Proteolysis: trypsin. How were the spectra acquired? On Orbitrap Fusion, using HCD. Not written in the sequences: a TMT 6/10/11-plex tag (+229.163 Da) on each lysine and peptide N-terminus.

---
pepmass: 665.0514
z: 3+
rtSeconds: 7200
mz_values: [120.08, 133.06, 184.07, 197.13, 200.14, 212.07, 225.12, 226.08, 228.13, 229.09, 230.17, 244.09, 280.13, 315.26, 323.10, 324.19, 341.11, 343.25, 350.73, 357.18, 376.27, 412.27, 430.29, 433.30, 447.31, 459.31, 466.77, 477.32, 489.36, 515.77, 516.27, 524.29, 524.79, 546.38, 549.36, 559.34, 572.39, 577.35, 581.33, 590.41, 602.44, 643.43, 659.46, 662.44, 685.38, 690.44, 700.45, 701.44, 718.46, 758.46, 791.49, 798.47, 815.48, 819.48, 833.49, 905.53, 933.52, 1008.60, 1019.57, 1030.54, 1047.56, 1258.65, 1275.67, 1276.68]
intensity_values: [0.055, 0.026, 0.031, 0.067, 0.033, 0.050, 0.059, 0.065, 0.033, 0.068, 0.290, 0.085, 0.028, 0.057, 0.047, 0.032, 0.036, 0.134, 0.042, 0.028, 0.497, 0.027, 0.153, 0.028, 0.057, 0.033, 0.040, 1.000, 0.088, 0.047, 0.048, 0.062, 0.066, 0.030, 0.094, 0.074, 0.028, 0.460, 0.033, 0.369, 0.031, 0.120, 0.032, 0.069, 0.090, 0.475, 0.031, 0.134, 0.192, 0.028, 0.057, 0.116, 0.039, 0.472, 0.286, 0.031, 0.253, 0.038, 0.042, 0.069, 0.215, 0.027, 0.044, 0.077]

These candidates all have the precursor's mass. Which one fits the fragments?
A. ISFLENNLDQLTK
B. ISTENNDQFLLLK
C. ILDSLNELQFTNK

Answer: A, ISFLENNLDQLTK.

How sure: high
What each peak is: 477.32 -> y2; 376.27 -> y1; 690.44 -> b4; 819.48 -> b5; 577.35 -> b3; 590.41 -> y3; 230.17 -> tag ion; 833.49 -> y5; 933.52 -> b6; 1047.56 -> b7; 718.46 -> y4; 430.29 -> b2; 701.44 -> y4-NH3; 343.25 -> b1; 549.36 -> a3; 244.09 -> internal EN; 559.34 -> b3-H2O; 662.44 -> a4; 1030.54 -> b7-NH3; 229.09 -> internal NN; 226.08 -> internal EN-H2O; 791.49 -> a5; 315.26 -> a1; 120.08 -> F immonium; 1275.67 -> b9; 1019.57 -> a7; 350.73 -> y4-H2O(2+); 815.48 -> y5-H2O; 459.31 -> y2-H2O; 200.14 -> internal NL-CO; 228.13 -> internal NL; 905.53 -> a6; 700.45 -> y4-H2O; 357.18 -> internal LEN; 572.39 -> y3-H2O; 1258.65 -> b9-NH3; 412.27 -> b2-H2O